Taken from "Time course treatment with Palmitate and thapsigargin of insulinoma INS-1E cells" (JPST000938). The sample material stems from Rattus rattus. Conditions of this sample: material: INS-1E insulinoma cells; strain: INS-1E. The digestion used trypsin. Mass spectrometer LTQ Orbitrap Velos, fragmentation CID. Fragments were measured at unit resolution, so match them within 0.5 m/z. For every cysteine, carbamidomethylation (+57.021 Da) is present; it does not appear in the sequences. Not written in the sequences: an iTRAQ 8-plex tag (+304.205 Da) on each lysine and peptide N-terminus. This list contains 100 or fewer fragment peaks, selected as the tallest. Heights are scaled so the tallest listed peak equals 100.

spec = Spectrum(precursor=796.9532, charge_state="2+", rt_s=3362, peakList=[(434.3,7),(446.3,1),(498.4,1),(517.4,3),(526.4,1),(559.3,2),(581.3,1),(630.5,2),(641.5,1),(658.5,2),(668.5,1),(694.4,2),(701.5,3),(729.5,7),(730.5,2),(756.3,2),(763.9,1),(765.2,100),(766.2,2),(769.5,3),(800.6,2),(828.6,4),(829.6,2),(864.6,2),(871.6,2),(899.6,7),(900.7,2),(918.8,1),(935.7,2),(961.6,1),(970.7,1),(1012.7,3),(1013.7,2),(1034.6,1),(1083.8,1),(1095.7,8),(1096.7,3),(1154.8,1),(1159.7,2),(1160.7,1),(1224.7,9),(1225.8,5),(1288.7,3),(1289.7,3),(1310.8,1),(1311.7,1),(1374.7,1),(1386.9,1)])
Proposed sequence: EM(+15.99)LAVAVLAAER - confident
Modified residues: oxidation on M2
Calculated monoisotopic mass: 1591.8910 Da
Matched intensity: 19%
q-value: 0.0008
Measured neutral mass: 1591.892 Da
Residues the ladder does not order: A6-L8, A9-R12
Assignments:
899.6	y9
729.5	y7
434.3	b1
828.6	y8
1012.7	y10
1159.7	y11
900.7	y9 isotope
1013.7	y10 isotope
730.5	y7 isotope
829.6	y8 isotope
446.3	y4
1160.7	y11 isotope